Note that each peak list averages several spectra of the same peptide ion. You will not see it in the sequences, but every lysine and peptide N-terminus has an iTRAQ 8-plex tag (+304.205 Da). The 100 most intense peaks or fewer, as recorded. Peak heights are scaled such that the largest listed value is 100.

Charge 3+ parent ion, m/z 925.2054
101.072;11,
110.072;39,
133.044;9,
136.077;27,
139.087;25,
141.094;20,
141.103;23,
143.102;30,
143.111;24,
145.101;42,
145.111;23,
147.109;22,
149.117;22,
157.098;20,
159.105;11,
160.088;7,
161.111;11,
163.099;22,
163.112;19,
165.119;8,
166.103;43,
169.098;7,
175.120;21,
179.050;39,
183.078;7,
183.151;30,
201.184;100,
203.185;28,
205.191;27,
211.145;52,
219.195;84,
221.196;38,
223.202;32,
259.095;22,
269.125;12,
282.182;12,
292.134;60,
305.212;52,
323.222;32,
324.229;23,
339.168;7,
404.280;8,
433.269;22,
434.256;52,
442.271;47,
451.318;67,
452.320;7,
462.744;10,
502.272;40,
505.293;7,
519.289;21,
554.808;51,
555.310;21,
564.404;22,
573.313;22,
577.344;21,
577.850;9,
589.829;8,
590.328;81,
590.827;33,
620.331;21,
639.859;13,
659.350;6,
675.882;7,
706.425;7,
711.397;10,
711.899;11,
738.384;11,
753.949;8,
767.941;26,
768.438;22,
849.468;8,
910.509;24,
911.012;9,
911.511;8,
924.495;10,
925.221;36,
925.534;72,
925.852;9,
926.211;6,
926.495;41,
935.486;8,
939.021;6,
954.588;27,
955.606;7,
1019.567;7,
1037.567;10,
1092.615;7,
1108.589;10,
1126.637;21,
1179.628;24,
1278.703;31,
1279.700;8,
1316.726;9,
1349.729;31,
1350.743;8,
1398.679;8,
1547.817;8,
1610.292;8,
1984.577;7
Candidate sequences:
- EWTKPGNLIGN(+0.98)GAYVLK (confidence 99%)
Modified residues: deamidation on N11
Share of listed intensity explained: 19%
Bonds covered: 10 of 16
Organism: Escherichia coli
Residues the ladder does not order: T3-K4, P5-N7, G10-N11, A13-V15
Peaks accounted for:
451.318  y1
434.256  b1
305.212  tag ion
136.077  imm. Y
954.588  y6
767.941  b8++
910.509  b11++
564.404  y2
768.438  b8++ M+1
620.331  b2
577.344  b4++
1126.637  y8
711.899  b7++ M+1
711.397  b7++
911.012  b11++ M+1
577.850  b4++ M+1
911.511  b11++ M+2
955.606  y6 M+1
452.320  y1 M+1
939.021  b12++

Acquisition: The biological material was derived from Escherichia coli. Precursor fragmentation: HCD.